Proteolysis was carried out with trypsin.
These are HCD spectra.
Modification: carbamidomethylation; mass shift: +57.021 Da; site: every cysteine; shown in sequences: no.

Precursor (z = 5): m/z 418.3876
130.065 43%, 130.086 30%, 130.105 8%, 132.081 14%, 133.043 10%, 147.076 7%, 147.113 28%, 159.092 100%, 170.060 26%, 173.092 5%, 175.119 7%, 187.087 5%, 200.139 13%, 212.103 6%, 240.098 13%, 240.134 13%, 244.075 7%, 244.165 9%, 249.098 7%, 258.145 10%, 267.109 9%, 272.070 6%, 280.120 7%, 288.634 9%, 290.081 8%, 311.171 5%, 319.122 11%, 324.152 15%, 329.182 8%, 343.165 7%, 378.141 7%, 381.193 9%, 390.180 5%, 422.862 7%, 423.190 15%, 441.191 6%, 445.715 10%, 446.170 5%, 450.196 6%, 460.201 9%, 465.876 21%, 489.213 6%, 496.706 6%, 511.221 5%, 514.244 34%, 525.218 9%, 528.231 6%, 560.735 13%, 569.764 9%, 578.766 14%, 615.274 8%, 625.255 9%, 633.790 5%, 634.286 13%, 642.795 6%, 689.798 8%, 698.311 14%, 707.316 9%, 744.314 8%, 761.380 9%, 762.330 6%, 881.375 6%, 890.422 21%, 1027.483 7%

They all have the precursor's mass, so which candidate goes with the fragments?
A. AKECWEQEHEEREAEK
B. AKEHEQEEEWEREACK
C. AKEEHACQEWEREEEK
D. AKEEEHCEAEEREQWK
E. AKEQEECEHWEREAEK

Final answer: A, AKECWEQEHEEREAEK. Count of matched b and y ions: 14 for A, 3 for B, 3 for C, 3 for D and 5 for E.

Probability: 0.99
Peak annotations:
130.086,y1-NH3
133.043,imm C(cam)
147.113,y1
159.092,imm W
200.139,b2
249.098,int(EH-H2O)
258.145,y2-H2O
267.109,int(EH)
272.070,int(EC-H2O)
290.081,int(EC)
311.171,b3-H2O
329.182,b3
343.165,y8^3
381.193,y6^2
445.715,y7^2
489.213,b4
514.244,y8^2
569.764,y9-H2O^2
578.766,y9^2
633.790,y10-H2O^2
634.286,y10-NH3^2
642.795,y10^2
698.311,y11-H2O^2
707.316,y11^2
761.380,y6
890.422,y7
1027.483,y8